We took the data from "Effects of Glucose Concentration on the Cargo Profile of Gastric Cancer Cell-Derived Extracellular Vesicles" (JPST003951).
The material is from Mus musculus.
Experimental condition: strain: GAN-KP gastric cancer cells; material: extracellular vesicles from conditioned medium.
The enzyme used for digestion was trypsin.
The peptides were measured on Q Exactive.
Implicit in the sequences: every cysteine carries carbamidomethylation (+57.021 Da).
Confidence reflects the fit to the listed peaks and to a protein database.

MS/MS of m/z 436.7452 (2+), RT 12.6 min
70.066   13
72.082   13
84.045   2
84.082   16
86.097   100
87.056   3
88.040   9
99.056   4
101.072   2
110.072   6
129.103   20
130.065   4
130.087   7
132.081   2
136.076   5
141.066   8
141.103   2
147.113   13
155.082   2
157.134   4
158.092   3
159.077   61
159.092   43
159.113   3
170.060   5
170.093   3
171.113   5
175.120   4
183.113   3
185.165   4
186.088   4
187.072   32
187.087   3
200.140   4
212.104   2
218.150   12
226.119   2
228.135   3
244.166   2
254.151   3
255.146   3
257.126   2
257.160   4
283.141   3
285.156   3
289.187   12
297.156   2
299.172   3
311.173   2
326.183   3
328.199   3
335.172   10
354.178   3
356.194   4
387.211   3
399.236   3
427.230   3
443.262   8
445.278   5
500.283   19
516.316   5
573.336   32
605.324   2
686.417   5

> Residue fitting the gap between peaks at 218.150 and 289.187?
The peaks are 71.037 apart, matching alanine (A) with residue mass 71.037.

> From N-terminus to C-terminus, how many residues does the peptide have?
The peptide is 10 residues long.

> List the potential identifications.
DALGAGVAAK (0.99)

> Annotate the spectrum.
147.113 is y1; 218.150 is y2; 289.187 is y3; 445.278 is y5; 516.316 is y6; 573.336 is y7; 686.417 is y8; 187.072 is b2; 129.103 is y1-H2O; 130.087 is y1-NH3; 200.140 is y2-H2O; 88.040 is a1; 159.077 is a2; 171.113 is internal LG; 186.088 is internal GAG; 228.135 is internal AGV; 285.156 is internal GAGV; 299.172 is internal LGAG; 72.082 is imm(V); 84.082 is imm(K-NH3); 86.097 is imm(L/I)

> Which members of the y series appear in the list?
y1, y2, y3, y5, y6, y7 and y8.

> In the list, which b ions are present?
b2.

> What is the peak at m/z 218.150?
That's y2 at m/z 218.150, in other words the last 2 residues (AK), charge 1+.

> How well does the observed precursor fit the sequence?
The calculated value is m/z 436.7454, and the resulting error is -0.6 ppm.